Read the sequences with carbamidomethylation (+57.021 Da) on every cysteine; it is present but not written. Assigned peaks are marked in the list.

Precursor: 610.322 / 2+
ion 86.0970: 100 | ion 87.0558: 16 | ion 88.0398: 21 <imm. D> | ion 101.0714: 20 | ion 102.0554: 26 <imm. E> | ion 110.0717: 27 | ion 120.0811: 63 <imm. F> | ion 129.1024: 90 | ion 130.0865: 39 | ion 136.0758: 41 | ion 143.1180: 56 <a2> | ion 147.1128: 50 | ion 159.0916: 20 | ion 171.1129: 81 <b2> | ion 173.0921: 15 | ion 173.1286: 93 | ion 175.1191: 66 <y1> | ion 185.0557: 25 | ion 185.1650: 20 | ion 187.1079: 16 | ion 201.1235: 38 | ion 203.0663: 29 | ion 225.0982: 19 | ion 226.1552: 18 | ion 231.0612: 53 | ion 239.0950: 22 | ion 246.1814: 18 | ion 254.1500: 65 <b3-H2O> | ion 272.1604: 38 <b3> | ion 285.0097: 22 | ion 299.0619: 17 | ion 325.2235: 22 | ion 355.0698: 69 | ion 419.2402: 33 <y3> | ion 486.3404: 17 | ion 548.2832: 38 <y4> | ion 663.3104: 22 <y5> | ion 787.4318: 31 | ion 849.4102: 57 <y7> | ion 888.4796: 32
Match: VATVSVDEPFR (99%)
Elemental formula: C54H86N14O18
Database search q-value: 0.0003
Species: Vibrio anguillarum
Measured neutral mass: 1218.629 Da

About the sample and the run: The material is from Vibrio anguillarum. Protease for the digest: trypsin. Instrument and fragmentation method: Q Exactive, HCD.